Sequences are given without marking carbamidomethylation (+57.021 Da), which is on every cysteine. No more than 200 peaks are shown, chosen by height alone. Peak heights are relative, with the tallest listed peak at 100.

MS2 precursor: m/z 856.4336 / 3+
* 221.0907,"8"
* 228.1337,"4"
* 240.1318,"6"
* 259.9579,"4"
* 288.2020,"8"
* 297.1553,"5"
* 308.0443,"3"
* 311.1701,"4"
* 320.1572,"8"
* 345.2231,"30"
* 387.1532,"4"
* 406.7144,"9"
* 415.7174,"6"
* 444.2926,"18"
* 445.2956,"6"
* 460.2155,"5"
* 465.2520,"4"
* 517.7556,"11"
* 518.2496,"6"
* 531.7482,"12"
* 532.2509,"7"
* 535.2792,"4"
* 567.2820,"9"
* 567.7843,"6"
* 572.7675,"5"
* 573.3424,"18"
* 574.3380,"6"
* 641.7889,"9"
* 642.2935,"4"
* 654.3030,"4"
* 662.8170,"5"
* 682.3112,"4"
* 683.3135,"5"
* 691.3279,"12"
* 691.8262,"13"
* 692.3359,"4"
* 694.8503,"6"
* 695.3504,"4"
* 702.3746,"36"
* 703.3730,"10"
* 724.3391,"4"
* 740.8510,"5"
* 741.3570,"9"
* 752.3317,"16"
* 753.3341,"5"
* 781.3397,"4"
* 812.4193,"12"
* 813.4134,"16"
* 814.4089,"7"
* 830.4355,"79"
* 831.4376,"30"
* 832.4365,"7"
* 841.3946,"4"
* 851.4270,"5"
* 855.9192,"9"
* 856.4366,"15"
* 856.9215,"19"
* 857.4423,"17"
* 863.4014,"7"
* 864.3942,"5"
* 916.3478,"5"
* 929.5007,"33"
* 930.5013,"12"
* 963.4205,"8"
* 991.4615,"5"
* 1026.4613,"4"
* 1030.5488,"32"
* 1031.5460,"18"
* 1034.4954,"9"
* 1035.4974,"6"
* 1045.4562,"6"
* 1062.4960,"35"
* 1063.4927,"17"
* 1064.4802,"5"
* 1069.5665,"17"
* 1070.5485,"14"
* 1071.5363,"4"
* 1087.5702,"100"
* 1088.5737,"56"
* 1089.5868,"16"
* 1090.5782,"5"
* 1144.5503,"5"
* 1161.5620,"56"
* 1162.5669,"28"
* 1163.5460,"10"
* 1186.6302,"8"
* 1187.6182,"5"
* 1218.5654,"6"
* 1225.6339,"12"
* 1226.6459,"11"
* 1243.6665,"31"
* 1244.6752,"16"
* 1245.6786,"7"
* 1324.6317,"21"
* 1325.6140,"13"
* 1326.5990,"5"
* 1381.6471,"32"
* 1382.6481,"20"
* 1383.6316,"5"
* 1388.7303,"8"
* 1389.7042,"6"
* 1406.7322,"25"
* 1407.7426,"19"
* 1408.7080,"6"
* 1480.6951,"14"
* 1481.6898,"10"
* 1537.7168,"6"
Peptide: GLQNSDHPNVVYGVGTVQEEVGLR
Chance of being right: 0.99
Share of listed intensity explained: 82%
Backbone bonds with an ion: 15 of 23
Stretches of unproven order: G1-H7, P8-N9, L23-R24
Fragment ions: 1087.5702 -> y10, 830.4355 -> y7, 1088.5737 -> y10 iso1, 1161.5620 -> b11, 702.3746 -> y6, 1062.4960 -> b10, 929.5007 -> y8, 1030.5488 -> y9, 1381.6471 -> b13, 1243.6665 -> y12, 345.2231 -> y3, 831.4376 -> y7 iso1, 1162.5669 -> b11 iso1, 1406.7322 -> y13, 1324.6317 -> b12, 1382.6481 -> b13 iso1, 1407.7426 -> y13 iso1, 444.2926 -> y4, 573.3424 -> y5, 1031.5460 -> y9 iso1, 1069.5665 -> y10-H2O, 1063.4927 -> b10 iso1, 1244.6752 -> y12 iso1, 752.3317 -> b7, 1089.5868 -> y10 iso2, 813.4134 -> y7-NH3, 1070.5485 -> y10-NH3, 1480.6951 -> b14, 691.8262 -> b13^2+ iso1, 691.3279 -> b13^2+, 1225.6339 -> y12-H2O, 930.5013 -> y8 iso1, 531.7482 -> b10^2+, 812.4193 -> y7-H2O, 1226.6459 -> y12-H2O iso1, 1481.6898 -> b14 iso1, 703.3730 -> y6 iso1, 741.3570 -> b14^2+ iso1, 406.7144 -> y7-H2O^2+, 1034.4954 -> a10, 320.1572 -> internal VYG, 1186.6302 -> y11, 1388.7303 -> y13-H2O, 288.2020 -> y2, 221.0907 -> internal YG, 963.4205 -> b9, 532.2509 -> b10^2+ iso1, 832.4365 -> y7 iso2, 1245.6786 -> y12 iso2, 415.7174 -> y7^2+, 445.2956 -> y4 iso1, 1045.4562 -> b10-NH3, 694.8503 -> y13-H2O^2+, 1035.4974 -> a10 iso1, 1537.7168 -> b15, 1389.7042 -> y13-NH3, 740.8510 -> b14^2+, 753.3341 -> b7 iso1, 851.4270 -> y16-NH3^2+, 1144.5503 -> b11-NH3, 572.7675 -> b11-NH3^2+, 662.8170 -> b12^2+, 724.3391 -> a7, 682.3112 -> b13-H2O^2+, 654.3030 -> b12-NH3^2+, 465.2520 -> y8^2+, 311.1701 -> internal PNV, 228.1337 -> internal VQ, 695.3504 -> y13-H2O^2+ iso1, 535.2792 -> y10-H2O^2+

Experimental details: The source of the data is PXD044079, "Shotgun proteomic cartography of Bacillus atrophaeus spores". The sample is from Bacillus atrophaeus ATCC 9372. Sample conditions: strain: ATCC 9372; material: spores; extract: SDS-PAGE single band, trypsin digest. Proteolysis: trypsin. Analysis was carried out on Q Exactive HF.